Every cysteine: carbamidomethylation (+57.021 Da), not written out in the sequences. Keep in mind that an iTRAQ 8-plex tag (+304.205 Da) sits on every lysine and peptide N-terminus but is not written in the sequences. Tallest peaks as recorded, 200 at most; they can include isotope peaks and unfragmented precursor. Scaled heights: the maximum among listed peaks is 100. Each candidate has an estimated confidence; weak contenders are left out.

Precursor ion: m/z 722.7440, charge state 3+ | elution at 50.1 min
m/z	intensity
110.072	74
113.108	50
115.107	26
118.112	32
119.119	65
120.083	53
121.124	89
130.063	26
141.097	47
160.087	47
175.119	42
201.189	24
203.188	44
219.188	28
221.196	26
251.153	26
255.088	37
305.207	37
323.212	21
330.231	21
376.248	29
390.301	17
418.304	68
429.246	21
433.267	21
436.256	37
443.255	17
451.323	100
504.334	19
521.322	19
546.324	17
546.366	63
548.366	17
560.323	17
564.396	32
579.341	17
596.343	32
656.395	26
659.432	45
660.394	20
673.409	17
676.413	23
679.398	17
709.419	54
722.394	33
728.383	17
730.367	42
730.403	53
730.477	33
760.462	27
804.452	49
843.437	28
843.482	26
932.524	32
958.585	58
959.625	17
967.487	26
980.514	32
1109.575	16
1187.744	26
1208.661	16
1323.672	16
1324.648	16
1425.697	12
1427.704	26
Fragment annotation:
imm H 110.072
b1 418.304
tag reporter 119.119
b2 546.366
b6 958.585
tag reporter 113.108
b3 659.432
y1 175.119
b4 730.477
b14++ 932.524
y8 980.514
tag reporter 118.112
y7 843.482
tag reporter 115.107
a1 390.301
y9 1109.575
y10 1208.661
y11 1323.672
Peptide call: LQLALDVEHLGEQIQR
Chance of being right: 99%
Mods: only the fixed ones; Formula: C88[13C]7H160N27[15N]O29; Intensity explained: 33%; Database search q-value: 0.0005; Source protein: Conserved oligomeric Golgi complex subunit 2 (Cog2, Q921L5); Position in protein: 686-701; Residues the ladder does not order: L10-I14

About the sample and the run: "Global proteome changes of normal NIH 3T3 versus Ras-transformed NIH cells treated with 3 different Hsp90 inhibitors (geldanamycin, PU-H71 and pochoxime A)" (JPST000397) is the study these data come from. Taxon: Mus musculus. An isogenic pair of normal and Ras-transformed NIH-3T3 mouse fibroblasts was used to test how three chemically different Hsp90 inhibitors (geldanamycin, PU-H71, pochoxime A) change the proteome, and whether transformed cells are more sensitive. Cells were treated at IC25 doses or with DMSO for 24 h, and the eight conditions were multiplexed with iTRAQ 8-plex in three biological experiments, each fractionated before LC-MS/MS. Sample details: material: cultured fibroblast cells; time: 24 h treatment; medium: DMEM with 10% fetal bovine serum; mixed in run: normal NIH-3T3 and Ras-transformed NIH-3T3 cells treated with vehicle (DMSO), geldanamycin, PU-H71 or pochoxime A. Enzyme used for proteolysis: trypsin. MS instrument: TripleTOF 5600.